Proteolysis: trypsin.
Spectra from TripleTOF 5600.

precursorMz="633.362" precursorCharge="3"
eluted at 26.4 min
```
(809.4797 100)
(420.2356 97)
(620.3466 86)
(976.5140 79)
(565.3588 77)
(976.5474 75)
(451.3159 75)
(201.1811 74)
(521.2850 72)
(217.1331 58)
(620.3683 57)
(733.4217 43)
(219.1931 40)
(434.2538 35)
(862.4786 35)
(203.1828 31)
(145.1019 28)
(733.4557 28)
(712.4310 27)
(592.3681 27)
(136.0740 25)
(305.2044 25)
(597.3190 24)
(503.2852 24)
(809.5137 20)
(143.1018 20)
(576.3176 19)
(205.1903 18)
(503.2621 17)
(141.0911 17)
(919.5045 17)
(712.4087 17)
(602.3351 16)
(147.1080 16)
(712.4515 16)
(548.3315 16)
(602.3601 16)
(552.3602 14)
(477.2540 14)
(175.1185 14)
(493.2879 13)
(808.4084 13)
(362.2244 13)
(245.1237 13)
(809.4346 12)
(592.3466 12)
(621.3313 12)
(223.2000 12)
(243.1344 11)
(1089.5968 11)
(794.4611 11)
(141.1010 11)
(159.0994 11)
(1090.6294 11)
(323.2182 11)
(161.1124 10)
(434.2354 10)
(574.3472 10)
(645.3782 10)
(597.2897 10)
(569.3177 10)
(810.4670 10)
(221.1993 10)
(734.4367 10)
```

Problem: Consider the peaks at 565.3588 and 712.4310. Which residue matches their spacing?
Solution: That is a gap of 147.0722, so it matches phenylalanine (F) (residue mass 147.0684).

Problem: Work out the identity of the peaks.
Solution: 451.3159 y1, 565.3588 y2, 712.4310 y3, 809.4797 y4, 420.2356 b1, 521.2850 b2, 620.3466 b3, 862.4786 b5, 919.5045 b6, 976.5140 b7, 1089.5968 b8, 548.3315 y2-NH3, 503.2852 b2-H2O, 602.3351 b3-H2O, 493.2879 a2, 592.3681 a3, 243.1344 int. LE

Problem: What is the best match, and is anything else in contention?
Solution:
1. (itraq8)-DTVLEGGIPFNK(itraq8), 99%

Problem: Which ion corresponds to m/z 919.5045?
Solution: m/z 919.5045 represents b6, namely the first 6 residues (DTVLEG), charge 1+.

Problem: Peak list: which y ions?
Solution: y1, y2, y3 and y4.

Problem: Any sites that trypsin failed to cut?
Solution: Missed cleavages: none.

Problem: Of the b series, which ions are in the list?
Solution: b1, b2, b3, b5, b6, b7 and b8.